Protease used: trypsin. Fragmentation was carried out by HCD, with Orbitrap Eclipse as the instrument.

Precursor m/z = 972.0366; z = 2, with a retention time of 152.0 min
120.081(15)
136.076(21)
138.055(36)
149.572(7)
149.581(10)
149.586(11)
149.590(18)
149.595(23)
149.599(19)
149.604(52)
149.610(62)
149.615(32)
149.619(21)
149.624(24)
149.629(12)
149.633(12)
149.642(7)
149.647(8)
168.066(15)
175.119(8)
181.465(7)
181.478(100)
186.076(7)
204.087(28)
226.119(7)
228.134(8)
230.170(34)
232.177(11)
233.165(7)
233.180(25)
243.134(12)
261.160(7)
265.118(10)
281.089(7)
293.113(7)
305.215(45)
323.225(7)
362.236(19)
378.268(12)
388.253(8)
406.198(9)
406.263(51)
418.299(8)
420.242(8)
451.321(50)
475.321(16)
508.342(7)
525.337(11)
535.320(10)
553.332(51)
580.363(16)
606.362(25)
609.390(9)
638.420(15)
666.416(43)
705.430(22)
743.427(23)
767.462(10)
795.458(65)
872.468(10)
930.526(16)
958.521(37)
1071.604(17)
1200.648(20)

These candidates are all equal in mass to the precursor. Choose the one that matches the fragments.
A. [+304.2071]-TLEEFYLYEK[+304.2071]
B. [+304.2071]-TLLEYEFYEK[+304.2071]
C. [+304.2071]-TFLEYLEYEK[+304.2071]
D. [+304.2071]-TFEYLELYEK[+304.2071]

Best fit: C

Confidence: 99%
Fragment assignments: imm(F) (120.081) | imm(Y) (136.076) | cleaved tag (305.215) | a1 (378.268) | internal-LEY (406.198) | b1 (406.263) | y1 (451.321) | a2 (525.337) | b2-H2O (535.320) | b2 (553.332) | y2 (580.363) | a3 (638.420) | b3 (666.416) | y3 (743.427) | a4 (767.462) | b4 (795.458) | y4 (872.468) | a5 (930.526) | b5 (958.521) | b6 (1071.604) | b7 (1200.648)